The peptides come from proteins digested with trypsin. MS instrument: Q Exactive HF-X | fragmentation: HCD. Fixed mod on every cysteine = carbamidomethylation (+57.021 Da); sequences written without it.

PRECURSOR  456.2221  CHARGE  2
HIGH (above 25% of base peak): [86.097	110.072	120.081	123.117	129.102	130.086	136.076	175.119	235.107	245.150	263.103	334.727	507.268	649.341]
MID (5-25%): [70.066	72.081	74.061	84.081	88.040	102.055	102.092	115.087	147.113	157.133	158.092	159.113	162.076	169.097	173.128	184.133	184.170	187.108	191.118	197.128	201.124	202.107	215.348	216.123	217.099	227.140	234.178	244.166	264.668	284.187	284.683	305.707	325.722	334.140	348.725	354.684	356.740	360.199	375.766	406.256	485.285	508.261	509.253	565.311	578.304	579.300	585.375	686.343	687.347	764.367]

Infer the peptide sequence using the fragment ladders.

A precursor at m/z 456.2221 with charge 2+ means a neutral mass of 910.430 Da.

The y-ion series, read from the C-terminus, with a start of 19.018 (water plus a proton):
y1 175.119: +156.101 = R
y(n) 360.199: +185.080 = a gap (could be A + N, or G + Q, in either order)
y(n) 507.268: +147.069 = F
y(n) 578.304: +71.036 = A
y(n) 649.341: +71.037 = A
y(n) 764.367: +115.026 = D
Delta mass, final y ion to intact peptide (MH+): 147.07 = F

Beginning at a proton (1.007), read the b ions from the N-terminus:
b2 263.103: +262.096 = a gap (could be D + F, or M + M, in either order)
b3 334.140: +71.037 = A

From these steps alone: FDAAF[gap 185.080]R.

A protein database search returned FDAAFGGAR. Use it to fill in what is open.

GGA weighs 185.080, for the gap of 185.080.
Calculated mass 910.430 Da; observed 910.430 Da.

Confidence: 99%
Peak labels: [(88.040, "immonium D"), (120.081, "immonium F"), (158.092, "y1-NH3"), (175.119, "y1"), (235.107, "a2"), (263.103, "b2"), (334.140, "b3"), (360.199, "y4"), (507.268, "y5"), (578.304, "y6"), (649.341, "y7"), (764.367, "y8")]